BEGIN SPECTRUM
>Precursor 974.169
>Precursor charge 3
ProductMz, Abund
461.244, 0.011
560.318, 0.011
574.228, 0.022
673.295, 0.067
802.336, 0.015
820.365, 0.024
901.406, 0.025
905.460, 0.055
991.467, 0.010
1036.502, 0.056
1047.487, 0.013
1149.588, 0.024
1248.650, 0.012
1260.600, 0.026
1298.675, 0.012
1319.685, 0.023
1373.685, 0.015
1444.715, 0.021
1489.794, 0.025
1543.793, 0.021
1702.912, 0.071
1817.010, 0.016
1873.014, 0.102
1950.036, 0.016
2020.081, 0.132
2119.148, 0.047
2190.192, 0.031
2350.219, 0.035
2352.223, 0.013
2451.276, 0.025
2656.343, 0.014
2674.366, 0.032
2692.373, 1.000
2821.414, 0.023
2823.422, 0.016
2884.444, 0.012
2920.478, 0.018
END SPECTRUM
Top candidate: VEPGSTC(+57.02)AVFGLGGVGLAVIMGC(+57.02)KVAGASR
Certainty: confident
Modified residues: carbamidomethylation on C7 and carbamidomethylation on C23; Formula: C125H210N36O38S3; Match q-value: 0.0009; Protein: Alcohol dehydrogenase class-3 (Adh5, P28474); Residues: 189-218; Precursor neutral mass: 2919.485 Da; Residues whose order the peaks leave open: P3-S5, G11-L12, G13-V15, G16-L17, G22-K24, A26-S29
Peak labels:
  461.244 y5
  560.318 y6
  574.228 PGSTC(+57.02)A internal
  802.336 b8
  901.406 b9
  905.460 y9
  1036.502 y10
  1149.588 y11
  1248.650 y12
  1319.685 y13
  1373.685 b29++
  1489.794 y15
  1702.912 y18
  1873.014 y20
  2020.081 y21
  2119.148 y22
  2190.192 y23
  2350.219 y24
  2451.276 y25
  2674.366 y28-H2O
  2692.373 y28
  2821.414 y29
  2920.478 precursor

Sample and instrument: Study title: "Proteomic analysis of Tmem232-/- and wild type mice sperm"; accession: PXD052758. Sample organism: Mus musculus. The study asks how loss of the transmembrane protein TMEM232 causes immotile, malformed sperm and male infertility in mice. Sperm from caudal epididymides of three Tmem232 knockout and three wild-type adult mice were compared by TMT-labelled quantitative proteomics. Sample conditions: material: sperm from caudal epididymis; time: 8 weeks old; multiplexed genotypes: Tmem232 knockout and wild type. Protease: trypsin. Analysis was carried out on timsTOF Pro. The software merged each recognised isotope cluster into one peak at charge 1.